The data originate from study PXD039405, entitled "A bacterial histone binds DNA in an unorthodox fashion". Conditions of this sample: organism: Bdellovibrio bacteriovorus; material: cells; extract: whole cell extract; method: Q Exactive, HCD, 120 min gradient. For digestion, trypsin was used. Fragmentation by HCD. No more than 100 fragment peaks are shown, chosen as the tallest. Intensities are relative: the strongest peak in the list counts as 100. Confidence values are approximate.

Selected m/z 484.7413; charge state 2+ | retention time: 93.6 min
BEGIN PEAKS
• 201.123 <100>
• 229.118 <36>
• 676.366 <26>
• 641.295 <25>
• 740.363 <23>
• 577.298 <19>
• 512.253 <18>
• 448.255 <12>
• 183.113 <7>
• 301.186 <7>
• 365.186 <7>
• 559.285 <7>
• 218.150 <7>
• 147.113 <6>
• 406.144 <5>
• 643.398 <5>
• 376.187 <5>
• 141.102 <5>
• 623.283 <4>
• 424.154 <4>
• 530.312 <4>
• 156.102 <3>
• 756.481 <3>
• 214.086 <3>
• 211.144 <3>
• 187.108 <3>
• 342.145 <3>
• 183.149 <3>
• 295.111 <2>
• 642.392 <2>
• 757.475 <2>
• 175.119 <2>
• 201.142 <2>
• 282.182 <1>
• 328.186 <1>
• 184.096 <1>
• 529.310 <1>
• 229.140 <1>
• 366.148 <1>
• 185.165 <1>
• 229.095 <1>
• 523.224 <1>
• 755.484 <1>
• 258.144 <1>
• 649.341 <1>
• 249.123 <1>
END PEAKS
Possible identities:
1) DLVEFM[Oxidation]AK [0.99]
Modified residues: oxidation on M6; Calculated mass: 967.4685 Da; Mass error: -0.4 ppm; Share of listed intensity explained: 82%; Bond coverage: 6 of 7; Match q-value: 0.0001; Organism: Bdellovibrio bacteriovorus; Precursor neutral mass: 967.468 Da
Peak identities: 147.11 (y1+); 218.15 (y2+); 365.19 (y3+); 512.25 (y4+); 641.30 (y5+); 740.36 (y6+); 229.12 (b2+); 328.19 (b3+); 301.19 (y3-CH4SO+); 448.26 (y4-CH4SO+); 577.30 (y5-CH4SO+); 623.28 (y5-H2O+); 676.37 (y6-CH4SO+); 201.12 (a2+); 295.11 (int(FM[Oxidation])); 366.15 (int(FM[Oxidation]A)); 376.19 (int(VEF)); 406.14 (int(EFM[Oxidation]-H2O)); 424.15 (int(EFM[Oxidation])); 523.22 (int(VEFM[Oxidation]))